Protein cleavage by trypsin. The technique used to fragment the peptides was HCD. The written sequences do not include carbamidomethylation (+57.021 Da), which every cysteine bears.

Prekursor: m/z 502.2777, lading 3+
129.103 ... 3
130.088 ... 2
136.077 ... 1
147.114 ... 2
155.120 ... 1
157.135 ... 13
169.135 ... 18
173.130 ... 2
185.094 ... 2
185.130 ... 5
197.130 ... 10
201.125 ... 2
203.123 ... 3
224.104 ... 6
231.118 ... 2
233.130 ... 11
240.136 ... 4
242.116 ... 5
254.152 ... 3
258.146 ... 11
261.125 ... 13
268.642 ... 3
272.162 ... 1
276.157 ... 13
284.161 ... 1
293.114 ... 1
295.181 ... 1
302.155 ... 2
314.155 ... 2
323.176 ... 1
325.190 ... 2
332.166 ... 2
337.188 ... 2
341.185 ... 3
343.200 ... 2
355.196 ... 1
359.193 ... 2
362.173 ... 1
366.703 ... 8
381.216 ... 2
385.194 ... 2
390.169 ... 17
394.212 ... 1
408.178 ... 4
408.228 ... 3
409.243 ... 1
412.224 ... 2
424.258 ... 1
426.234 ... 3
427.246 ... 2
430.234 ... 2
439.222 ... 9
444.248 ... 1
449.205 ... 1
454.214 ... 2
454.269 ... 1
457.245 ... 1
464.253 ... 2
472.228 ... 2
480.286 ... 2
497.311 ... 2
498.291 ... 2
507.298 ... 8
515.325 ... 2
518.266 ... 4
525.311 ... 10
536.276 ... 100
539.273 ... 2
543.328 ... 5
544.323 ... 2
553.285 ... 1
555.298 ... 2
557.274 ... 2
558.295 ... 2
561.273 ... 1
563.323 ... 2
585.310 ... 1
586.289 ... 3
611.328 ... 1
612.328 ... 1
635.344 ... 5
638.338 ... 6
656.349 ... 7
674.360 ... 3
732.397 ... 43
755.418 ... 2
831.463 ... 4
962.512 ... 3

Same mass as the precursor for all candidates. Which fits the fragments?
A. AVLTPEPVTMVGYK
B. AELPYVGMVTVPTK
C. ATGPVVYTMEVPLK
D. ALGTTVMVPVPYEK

Candidate D. Matched b and y ions per candidate: 2 for A, 1 for B, 3 for C and 14 for D.

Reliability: 0.99
Ion assignments: 147.114 [y1], 276.157 [y2], 439.222 [y3], 536.276 [y4], 268.642 [y4 2+], 635.344 [y5], 732.397 [y6], 366.703 [y6 2+], 831.463 [y7], 962.512 [y8], 185.130 [b2], 343.200 [b4], 444.248 [b5], 674.360 [b7], 129.103 [y1-H2O], 130.088 [y1-NH3], 258.146 [y2-H2O], 518.266 [y4-H2O], 325.190 [b4-H2O], 426.234 [b5-H2O], 525.311 [b6-H2O], 656.349 [b7-H2O], 755.418 [b8-H2O], 157.135 [a2], 169.135 [int(VP-CO)], 173.130 [int(TV-CO)], 197.130 [int(VP)], 201.125 [int(TV)], 203.123 [int(VM-CO)], 231.118 [int(VM)], 233.130 [int(PY-CO)], 254.152 [int(LGT-H2O)], 261.125 [int(PY)], 272.162 [int(LGT)], 293.114 [int(YE)], 314.155 [int(TVM-H2O)], 332.166 [int(TVM)], 359.193 [int(GTTV)], 390.169 [int(PYE)], 457.245 [int(PVPY)], 586.289 [int(PVPYE)], 136.077 [Y immonium]